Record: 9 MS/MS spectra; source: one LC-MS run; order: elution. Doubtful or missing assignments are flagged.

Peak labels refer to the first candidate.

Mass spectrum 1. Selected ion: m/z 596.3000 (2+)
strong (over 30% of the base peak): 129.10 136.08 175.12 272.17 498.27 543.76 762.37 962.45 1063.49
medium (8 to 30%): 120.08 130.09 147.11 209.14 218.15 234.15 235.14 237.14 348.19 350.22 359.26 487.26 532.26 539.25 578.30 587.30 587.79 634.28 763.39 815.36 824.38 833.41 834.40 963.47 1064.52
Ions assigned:
y1-18: 129.10
y1-17: 130.09
y1: 147.11
y2: 218.15
y11(2+): 532.26
p-18(2+): 587.30
p-17(2+): 587.79
y8: 762.37
y9: 833.41
y10: 962.45
y11: 1063.49
Proposed sequence: KTEAPAAGPEAK + a sodium ion in place of a proton (+21.982 Da) (site open)
Certainty: 0.90
Next best: -
Protein's organism: Rattus norvegicus
Precursor neutral mass: 1190.585 Da

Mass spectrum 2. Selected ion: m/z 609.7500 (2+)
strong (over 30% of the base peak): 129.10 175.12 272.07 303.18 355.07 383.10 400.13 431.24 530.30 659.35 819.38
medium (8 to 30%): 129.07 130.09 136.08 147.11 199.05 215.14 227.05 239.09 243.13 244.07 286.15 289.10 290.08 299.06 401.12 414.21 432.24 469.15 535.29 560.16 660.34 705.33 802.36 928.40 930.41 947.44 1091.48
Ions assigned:
y1: 175.12
a2: 244.07
b2: 272.07
y2-17: 286.15
QC(cam) internal: 289.10
C(cam)E internal: 290.08
y2: 303.18
b3-17: 383.10
b3: 400.13
y3-17: 414.21
y3: 431.24
y4: 530.30
b4: 560.16
y5: 659.35
y6-17: 802.36
y6: 819.38
y7-17: 930.41
y7: 947.44
Proposed sequence: C(cam)Q(-nh3)QC(cam)EVQQR
Certainty: 0.50
Next best: C(cam)QQ(-nh3)C(cam)EVQQR [0.25]
Precursor neutral mass: 1217.485 Da

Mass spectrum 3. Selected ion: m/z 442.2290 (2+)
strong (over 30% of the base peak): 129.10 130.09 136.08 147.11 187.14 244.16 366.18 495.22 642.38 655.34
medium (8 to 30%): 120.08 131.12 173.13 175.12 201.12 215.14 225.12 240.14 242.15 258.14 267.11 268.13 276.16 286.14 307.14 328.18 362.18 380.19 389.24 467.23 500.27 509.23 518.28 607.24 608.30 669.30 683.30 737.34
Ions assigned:
y1-18: 129.10
y1-17: 130.09
y1: 147.11
a2: 201.12
y2-18: 258.14
HE internal: 267.11
y2: 276.16
y5(2+): 328.18
b3: 366.18
y3: 389.24
a4: 467.23
b4: 495.22
y4-18: 500.27
y4: 518.28
b5: 608.30
y5: 655.34
b6: 737.34
Proposed sequence: (fo)-SIHELEK
Certainty: 0.85
Next best: -
Chemical formula: C38H62N10O14
Calculated mass: 882.4447 Da
Error: -1.4 ppm
Bond coverage: 5 of 6
Precursor neutral mass: 882.443 Da

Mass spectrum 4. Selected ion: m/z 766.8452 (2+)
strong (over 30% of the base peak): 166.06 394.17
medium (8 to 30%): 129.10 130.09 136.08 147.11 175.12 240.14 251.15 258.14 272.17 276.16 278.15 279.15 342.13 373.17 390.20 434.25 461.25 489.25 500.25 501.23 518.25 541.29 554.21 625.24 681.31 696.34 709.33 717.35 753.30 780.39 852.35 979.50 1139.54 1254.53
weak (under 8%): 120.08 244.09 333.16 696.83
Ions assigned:
y1-18: 129.10
y1-17: 130.09
Imm-Y: 136.08
y1: 147.11
b1: 166.06
NE internal: 244.09
a2: 251.15
y2-18: 258.14
y2: 276.16
b2: 279.15
y3-17: 373.17
y3: 390.20
b3: 394.17
y4-18: 500.25
y4-17: 501.23
y4: 518.25
b4: 554.21
b5: 625.24
y5: 681.31
b6: 753.30
y6: 780.39
y8: 979.50
y9: 1139.54
y10: 1254.53
Proposed sequence: (fo)-HIDC(cam)AQVYQNEK
Certainty: 0.90
Next best: -
Chemical formula: C64H97N19O23S
Calculated mass: 1531.6725 Da
Error: +2.2 ppm
Bond coverage: 11 of 11
Precursor neutral mass: 1531.676 Da

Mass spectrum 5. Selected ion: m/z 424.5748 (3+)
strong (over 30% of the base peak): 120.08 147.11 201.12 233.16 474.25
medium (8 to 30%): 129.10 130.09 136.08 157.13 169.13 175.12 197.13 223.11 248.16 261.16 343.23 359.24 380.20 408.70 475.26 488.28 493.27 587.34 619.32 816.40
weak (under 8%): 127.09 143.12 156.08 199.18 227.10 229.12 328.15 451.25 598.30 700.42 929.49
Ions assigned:
y1-18: 129.10
y1-17: 130.09
y1: 147.11
y3: 343.23
b3: 380.20
b7(2+): 408.70
b4-18: 475.26
b4: 493.27
b7: 816.40
b8: 929.49
Proposed sequence: (fo)-LTHLHEGLPVK
Certainty: 0.70
Next best: -
Precursor neutral mass: 1270.703 Da

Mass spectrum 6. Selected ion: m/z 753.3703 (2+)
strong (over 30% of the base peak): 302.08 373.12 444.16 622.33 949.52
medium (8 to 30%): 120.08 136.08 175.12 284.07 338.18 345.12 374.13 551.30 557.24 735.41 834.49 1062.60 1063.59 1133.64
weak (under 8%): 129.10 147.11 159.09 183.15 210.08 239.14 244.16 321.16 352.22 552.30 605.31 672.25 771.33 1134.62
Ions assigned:
Imm-Y: 136.08
y1: 175.12
b3-18: 284.07
b3: 302.08
y2-17: 321.16
y2: 338.18
a4: 345.12
b4: 373.12
b5: 444.16
y4: 551.30
b6: 557.24
y5-17: 605.31
y5: 622.33
y6: 735.41
b8: 771.33
y7: 834.49
y8: 949.52
y9: 1062.60
y10: 1133.64
Proposed sequence: C(pyrocam)SAAALDVLANVYR
Certainty: 0.70
Next best: -
Precursor neutral mass: 1504.726 Da

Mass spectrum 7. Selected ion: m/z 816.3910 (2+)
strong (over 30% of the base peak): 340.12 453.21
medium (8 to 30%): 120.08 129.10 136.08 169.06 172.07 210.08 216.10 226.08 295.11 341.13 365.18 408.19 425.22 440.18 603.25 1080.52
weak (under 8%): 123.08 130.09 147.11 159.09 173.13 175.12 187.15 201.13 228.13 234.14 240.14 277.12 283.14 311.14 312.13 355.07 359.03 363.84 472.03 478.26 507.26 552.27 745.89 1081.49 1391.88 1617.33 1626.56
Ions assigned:
Imm-F: 120.08
y1-18: 129.10
y1-17: 130.09
Imm-Y: 136.08
y1: 147.11
b2: 169.06
GN internal: 172.07
b3: 226.08
NL internal: 228.13
y2: 234.14
a4: 312.13
b4: 340.12
y3: 365.18
YFE internal: 440.18
b5: 453.21
y4: 478.26
b6: 552.27
Proposed sequence: AN(-nh3)GNLVYFEYIMSK
Certainty: 0.70
Next best: -
Precursor neutral mass: 1630.767 Da

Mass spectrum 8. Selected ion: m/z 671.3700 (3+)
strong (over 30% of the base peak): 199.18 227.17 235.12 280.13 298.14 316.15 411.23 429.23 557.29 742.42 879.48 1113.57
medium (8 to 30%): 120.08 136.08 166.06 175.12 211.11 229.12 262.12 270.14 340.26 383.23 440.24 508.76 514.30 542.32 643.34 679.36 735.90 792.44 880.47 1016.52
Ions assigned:
y1: 175.12
LI-28 internal: 199.18
b2-18: 211.11
LI internal: 227.17
b2: 229.12
PH internal: 235.12
b3-18: 298.14
b3: 316.15
LII internal: 340.26
b4-18: 411.23
b4: 429.23
y7(2+): 440.24
y8(2+): 508.76
y4: 514.30
b5: 542.32
y9(2+): 557.29
y5: 643.34
y11(2+): 679.36
y12(2+): 735.90
y6: 742.42
y13(2+): 792.44
y7: 879.48
y8: 1016.52
y9: 1113.57
Proposed sequence: (fo)-LSSLIILMPHHVEPLER
Certainty: 0.90
Next best: -
Chemical formula: C91H150N24O25S
Calculated mass: 2011.0925 Da
Error: -2.1 ppm
Bond coverage: 12 of 16
Protein's organism: Rattus norvegicus
Precursor neutral mass: 2011.088 Da

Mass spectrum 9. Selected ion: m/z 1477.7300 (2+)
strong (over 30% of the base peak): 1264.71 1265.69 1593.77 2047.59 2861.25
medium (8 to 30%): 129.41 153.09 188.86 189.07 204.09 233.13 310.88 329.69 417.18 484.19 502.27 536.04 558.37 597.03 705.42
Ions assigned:
b2: 189.07
b4: 417.18
y5: 558.37
y6: 705.42
y11: 1264.71
Proposed sequence: GMLDIGDESLTDLEAQPYEAVFLQAVK isolated at M+2
Certainty: 0.60
Next best: -
Precursor neutral mass: 2953.445 Da (M+2 peak)

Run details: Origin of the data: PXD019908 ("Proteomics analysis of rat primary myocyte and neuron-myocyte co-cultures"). Origin (species): Rattus norvegicus. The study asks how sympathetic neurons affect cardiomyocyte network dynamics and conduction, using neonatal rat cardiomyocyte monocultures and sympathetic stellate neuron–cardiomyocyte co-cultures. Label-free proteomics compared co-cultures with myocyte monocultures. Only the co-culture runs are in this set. Recorded for this sample: material: neonatal cardiomyocyte and sympathetic neuron co-culture cells; treatment: co-culture with sympathetic stellate neurons. Enzyme: trypsin. Instrument for these spectra: Q Exactive.